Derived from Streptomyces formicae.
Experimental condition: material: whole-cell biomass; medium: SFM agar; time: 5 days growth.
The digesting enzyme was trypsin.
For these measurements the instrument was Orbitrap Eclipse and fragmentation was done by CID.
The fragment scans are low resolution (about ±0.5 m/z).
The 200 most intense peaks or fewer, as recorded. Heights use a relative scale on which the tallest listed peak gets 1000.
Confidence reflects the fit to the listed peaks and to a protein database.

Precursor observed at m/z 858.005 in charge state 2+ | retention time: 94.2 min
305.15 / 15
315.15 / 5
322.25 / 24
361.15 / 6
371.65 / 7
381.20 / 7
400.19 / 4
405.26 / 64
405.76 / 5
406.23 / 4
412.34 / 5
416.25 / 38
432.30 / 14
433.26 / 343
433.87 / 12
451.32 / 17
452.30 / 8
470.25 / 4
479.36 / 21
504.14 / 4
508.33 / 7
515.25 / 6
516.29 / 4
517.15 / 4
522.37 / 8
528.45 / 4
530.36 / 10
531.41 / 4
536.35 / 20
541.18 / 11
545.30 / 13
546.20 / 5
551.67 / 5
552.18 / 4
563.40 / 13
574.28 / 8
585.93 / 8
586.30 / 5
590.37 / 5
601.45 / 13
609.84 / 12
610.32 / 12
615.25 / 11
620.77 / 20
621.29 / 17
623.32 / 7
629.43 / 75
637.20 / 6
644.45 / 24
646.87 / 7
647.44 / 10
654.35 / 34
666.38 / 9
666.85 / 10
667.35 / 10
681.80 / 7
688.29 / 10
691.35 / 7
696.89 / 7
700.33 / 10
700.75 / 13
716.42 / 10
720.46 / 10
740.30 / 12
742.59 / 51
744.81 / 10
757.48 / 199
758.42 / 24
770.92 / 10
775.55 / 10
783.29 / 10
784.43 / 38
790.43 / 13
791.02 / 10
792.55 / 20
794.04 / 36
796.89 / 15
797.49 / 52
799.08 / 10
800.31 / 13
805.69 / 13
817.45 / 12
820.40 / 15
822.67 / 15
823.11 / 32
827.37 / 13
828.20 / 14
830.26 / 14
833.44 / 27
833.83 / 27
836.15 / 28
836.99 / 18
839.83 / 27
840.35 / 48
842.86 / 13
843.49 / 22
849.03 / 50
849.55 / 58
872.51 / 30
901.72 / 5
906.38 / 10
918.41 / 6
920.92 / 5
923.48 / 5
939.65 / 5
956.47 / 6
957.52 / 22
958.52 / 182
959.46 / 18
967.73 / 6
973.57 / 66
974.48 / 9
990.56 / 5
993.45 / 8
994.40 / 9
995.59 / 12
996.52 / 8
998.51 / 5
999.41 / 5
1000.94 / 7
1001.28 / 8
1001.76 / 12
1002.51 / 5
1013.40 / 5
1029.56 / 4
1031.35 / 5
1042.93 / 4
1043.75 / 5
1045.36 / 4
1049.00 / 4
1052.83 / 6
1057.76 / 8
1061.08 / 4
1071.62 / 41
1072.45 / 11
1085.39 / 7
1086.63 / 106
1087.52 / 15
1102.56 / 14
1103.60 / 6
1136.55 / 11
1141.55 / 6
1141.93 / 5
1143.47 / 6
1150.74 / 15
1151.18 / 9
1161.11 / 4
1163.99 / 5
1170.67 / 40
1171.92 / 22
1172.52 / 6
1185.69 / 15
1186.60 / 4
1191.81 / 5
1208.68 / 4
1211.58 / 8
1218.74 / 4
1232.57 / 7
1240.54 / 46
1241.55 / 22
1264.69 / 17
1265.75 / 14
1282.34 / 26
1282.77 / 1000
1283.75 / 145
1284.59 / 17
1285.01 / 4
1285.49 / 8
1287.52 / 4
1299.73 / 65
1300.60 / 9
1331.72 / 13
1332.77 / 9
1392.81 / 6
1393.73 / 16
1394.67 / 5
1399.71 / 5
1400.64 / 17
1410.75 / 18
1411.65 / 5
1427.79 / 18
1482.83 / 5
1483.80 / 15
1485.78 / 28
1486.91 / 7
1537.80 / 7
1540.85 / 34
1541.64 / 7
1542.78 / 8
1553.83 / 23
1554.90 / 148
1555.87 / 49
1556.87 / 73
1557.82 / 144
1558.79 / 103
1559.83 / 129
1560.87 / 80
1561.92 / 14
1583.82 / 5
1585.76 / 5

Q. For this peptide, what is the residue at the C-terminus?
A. Arginine (R)

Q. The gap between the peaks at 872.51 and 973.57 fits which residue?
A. The step is 101.06; threonine (T) has residue mass 101.05 and matches it.

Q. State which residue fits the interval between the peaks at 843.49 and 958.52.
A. The peaks are 115.03 apart, matching aspartate (D) with residue mass 115.03.

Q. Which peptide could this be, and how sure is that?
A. (+304.21)-QPVLTDIVEQLR (0.99)

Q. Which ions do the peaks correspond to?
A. a1 (405.26); y3 (416.25); b1 (433.26); b3 (629.43); y5 (644.45); b4 (742.59); y6 (757.48); y6 13C (758.42); b5 (843.49); precursor-H2O++ (849.03); y7 (872.51); b6 (958.52); b6 13C (959.46); y8 (973.57); y8 13C (974.48); b7 (1071.62); b7 13C (1072.45); y9 (1086.63); y9 13C (1087.52); b8 (1170.67); y11 (1282.77); y11 13C (1283.75); b9 (1299.73); b9 13C (1300.60); b11 (1540.85)

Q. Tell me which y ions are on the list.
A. y3, y5, y6, y7, y8, y9 and y11.

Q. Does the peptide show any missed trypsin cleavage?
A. None present.